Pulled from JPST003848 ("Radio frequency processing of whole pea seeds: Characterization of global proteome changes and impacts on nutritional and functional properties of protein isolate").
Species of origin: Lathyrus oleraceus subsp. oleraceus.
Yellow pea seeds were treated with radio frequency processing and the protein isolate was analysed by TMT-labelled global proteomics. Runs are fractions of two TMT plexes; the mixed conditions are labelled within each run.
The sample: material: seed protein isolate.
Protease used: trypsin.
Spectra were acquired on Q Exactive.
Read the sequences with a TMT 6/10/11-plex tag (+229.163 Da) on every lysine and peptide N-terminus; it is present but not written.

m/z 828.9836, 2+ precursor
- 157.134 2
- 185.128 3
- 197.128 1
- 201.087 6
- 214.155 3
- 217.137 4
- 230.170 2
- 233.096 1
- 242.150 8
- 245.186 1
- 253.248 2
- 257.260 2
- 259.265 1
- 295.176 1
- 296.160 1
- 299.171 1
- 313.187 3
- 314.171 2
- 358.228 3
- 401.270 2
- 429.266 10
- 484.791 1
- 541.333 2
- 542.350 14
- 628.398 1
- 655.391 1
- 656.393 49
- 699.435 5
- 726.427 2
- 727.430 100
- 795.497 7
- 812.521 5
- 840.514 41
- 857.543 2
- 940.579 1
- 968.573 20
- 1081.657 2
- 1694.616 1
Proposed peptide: GAALNAIQIAEMLL
Certainty: near certain, 99%
Formula: C71[13C]4H130N17[15N]O21S
Calculated mass: 1655.9483 Da
Error: +2.6 ppm
Share of listed intensity explained: 91%
Bonds covered: 9 of 13
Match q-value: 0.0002
Protein: aspartate-semialdehyde dehydrogenase (KIW84_070154, A0A9D4VFF3)
Residues: 364-377
Taxon: Pisum sativum
Observed mass: 1655.953 Da
Order taken from the database: G1-A2, A10-M12
Annotation: 157.134 int AL-CO, 185.128 int AL, 201.087 int AE, 214.155 int IQ-CO, 230.170 intact tag, 242.150 int IQ, 245.186 y2, 296.160 int IAE-H2O, 299.171 int ALN, 313.187 int AIQ, 314.171 int IAE, 358.228 b2, 401.270 a3, 429.266 b3, 542.350 b4, 628.398 a5, 656.393 b5, 699.435 a6, 727.430 b6, 812.521 a7, 840.514 b7, 940.579 a8, 968.573 b8, 1081.657 b9